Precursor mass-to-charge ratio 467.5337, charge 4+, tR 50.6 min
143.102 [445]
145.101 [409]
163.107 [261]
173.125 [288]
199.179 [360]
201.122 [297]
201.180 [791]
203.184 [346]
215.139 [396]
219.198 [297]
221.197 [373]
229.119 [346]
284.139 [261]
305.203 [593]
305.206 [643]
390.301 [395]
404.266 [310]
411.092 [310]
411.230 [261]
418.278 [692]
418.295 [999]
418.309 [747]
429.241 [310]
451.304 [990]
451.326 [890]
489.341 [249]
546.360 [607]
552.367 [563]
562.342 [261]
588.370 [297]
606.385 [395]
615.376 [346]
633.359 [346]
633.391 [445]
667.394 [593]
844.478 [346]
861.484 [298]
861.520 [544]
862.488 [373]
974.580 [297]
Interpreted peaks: 451.326 -> y(1) | 552.367 -> y(2) | 667.394 -> y(3) | 418.295 -> b(1) | 546.360 -> b(2) | 633.391 -> b(3) | 861.484 -> b(5) | 974.580 -> b(6) | 615.376 -> b(3)-H2O | 844.478 -> b(5)-NH3 | 390.301 -> a(1)
Proposed peptide: [iTRAQ8plex]-LQSLDLLLDTK[iTRAQ8plex] [99%]
Modifications: an iTRAQ 8-plex tag on the N-terminus and an iTRAQ 8-plex tag on K11; Molecular formula: C70[13C]14H147N19[15N]2O25; Calculated monoisotopic mass: 1866.1287 Da; Share of listed intensity explained: 32%; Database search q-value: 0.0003; Stretches of unproven order: L4-D5

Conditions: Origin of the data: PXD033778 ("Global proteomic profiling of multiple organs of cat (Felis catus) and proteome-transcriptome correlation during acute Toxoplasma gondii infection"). Species of origin: Felis catus. The proteins underwent trypsin digestion. MS instrument: TripleTOF 5600.